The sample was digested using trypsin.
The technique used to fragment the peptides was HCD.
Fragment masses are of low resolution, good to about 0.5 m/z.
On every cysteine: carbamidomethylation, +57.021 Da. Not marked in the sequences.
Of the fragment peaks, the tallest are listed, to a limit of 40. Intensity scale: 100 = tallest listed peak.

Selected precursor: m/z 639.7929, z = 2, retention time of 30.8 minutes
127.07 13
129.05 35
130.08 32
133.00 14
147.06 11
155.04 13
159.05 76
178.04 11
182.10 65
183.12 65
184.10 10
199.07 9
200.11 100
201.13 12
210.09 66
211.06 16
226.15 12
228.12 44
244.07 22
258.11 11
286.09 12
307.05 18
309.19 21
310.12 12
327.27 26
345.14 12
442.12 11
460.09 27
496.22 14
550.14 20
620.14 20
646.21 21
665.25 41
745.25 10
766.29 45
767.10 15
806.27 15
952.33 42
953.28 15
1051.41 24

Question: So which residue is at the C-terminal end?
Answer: Glutamine (Q).

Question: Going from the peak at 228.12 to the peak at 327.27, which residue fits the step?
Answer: Between the peaks lies a gap of 99.15, matching valine (V), for which the residue mass is 99.07.

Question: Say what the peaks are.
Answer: 147.06 -> y1 +Q, 307.05 -> y2 +C, 550.14 -> y4 +KD, 665.25 -> y5 +D, 766.29 -> y6 +T, 952.33 -> y7 +W, 1051.41 -> y8 +V, 228.12 -> b2 +QV, 327.27 -> b3 +V, 129.05 -> y1-H2O, 210.09 -> b2-H2O, 309.19 -> b3-H2O, 496.22 -> b4-NH3, 200.11 -> a2, 159.05 -> Imm-W, 767.10 -> y6 isotope, 953.28 -> y7 isotope

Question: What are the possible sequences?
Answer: {"QVVWTDKDCQ": "99%"}

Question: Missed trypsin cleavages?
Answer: 1, C-terminal to K7.

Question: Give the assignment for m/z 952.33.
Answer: The identity of the m/z 952.33 peak is y7: the last 7 residues (WTDKDCQ), charge 1+.

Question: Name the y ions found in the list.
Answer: y1, y2, y4, y5, y6, y7 and y8.

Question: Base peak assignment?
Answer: Ion a2 is the peak at m/z 200.11: the first 2 residues (QV), charge 1+, minus CO.